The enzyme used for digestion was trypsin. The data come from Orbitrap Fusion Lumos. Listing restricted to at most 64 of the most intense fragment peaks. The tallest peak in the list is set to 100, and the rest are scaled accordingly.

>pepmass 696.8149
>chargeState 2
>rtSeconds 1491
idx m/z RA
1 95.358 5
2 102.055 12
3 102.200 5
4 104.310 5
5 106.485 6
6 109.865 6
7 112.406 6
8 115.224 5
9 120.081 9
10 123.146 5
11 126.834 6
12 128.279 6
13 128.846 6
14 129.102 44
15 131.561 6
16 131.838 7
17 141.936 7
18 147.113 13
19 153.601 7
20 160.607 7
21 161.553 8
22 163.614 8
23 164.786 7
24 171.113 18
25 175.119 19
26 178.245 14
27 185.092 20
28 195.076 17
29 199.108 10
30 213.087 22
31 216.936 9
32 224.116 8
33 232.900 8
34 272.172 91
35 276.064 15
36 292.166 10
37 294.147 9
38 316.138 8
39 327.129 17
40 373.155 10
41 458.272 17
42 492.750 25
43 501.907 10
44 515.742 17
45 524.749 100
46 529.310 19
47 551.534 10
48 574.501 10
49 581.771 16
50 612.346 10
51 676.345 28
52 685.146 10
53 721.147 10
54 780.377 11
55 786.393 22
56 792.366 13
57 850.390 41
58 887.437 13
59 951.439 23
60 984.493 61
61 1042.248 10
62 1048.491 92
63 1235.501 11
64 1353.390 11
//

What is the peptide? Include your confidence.
ETNPTC(+71.04)M(+15.99)ASVPR (probable, 90%)

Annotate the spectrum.
175.119 [y1+ +R] | 272.172 [y2+ +P] | 458.272 [y4+ +SV] | 529.310 [y5+ +A] | 676.345 [y6+ +M(+15.99)] | 850.390 [y7+ +C(+71.04)] | 951.439 [y8+ +T] | 1048.491 [y9+ +P] | 524.749 [y9++] | 581.771 [y10++ +N] | 612.346 [y6-CH4SO+] | 786.393 [y7-CH4SO+] | 887.437 [y8-CH4SO+] | 984.493 [y9-CH4SO+] | 492.750 [y9-CH4SO++] | 515.742 [y9-H2O++] | 213.087 [b2-H2O+] | 327.129 [b3-H2O+] | 102.055 [a1+] | 171.113 [internal PT-CO] | 199.108 [internal PT] | 373.155 [internal PTC(+71.04)]

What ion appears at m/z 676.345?
For m/z 676.345, the assignment is y6+: the last 6 residues (MASVPR), charge 1+.

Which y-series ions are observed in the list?
y1, y2, y4, y5, y6, y7, y8, y9 and y10.